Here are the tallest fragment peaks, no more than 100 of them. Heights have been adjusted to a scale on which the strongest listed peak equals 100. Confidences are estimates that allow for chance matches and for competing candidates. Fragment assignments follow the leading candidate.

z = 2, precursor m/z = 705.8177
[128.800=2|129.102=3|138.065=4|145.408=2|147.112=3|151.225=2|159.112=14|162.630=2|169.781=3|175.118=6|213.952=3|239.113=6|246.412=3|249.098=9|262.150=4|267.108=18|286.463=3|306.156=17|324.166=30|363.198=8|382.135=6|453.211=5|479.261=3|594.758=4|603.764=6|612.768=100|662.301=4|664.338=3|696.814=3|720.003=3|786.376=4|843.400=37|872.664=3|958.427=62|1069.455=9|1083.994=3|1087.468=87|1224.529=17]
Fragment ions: y1 175.118, y2 262.150, y3 363.198, y6 786.376, y7 843.400, y8 958.427, y9 1087.468, y10 1224.529, y10^2 612.768, y11^2 662.301, b3 324.166, b4 453.211, y9-H2O 1069.455, y10-H2O^2 603.764, b3-H2O 306.156, a2 159.112, prec-H2O^2 696.814, int HE-CO 239.113, int HE-H2O 249.098, int HE 267.108, int HED 382.135
Best hit: SVHEDGM(diox)FLTSR, probability 85%
PTMs: dioxidation on M7
Formula: C58H91N17O22S
Calculated mass: 1409.6245 Da
Error: -2.6 ppm
Share of listed intensity explained: 90%
Bond coverage: 9 of 11
Protein's organism: Flavobacterium johnsoniae
Observed mass: 1409.621 Da

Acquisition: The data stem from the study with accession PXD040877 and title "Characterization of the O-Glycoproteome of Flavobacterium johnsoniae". This sample is of Flavobacterium johnsoniae UW101 origin. Sample conditions: strain: UW101; extract: SDS-PAGE gel bands, trypsin digest. Enzymatic digestion was performed using trypsin. Run on Orbitrap Fusion Lumos.